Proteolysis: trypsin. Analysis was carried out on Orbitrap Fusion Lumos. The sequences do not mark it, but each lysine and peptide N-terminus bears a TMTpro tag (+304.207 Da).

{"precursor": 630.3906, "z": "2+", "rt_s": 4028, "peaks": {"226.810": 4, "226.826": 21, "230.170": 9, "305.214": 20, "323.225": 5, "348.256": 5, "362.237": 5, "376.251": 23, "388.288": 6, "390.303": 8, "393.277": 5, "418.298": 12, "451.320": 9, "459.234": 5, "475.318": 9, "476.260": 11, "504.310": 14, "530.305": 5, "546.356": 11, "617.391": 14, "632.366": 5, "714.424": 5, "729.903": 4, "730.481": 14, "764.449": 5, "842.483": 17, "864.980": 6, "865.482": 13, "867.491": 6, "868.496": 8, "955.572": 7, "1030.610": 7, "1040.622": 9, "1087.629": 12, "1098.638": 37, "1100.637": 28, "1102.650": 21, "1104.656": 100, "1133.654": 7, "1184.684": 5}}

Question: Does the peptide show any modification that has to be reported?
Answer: The answer is no.

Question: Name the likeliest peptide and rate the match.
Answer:
1. IQAIIGNAR	almost certain, 99%

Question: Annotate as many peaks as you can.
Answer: 530.305 [y5], 714.424 [y7 +AI], 842.483 [y8 +Q], 418.298 [b1 +I], 546.356 [b2 +Q], 617.391 [b3 +A], 730.481 [b4 +I], 390.303 [a1], 305.214 [tag ion]

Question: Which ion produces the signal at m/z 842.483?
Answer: That peak, m/z 842.483, is y8: the last 8 residues (QAIIGNAR), charge 1+.

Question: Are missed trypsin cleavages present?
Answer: Missed cleavages: none.

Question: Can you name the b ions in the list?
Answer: b1, b2, b3 and b4.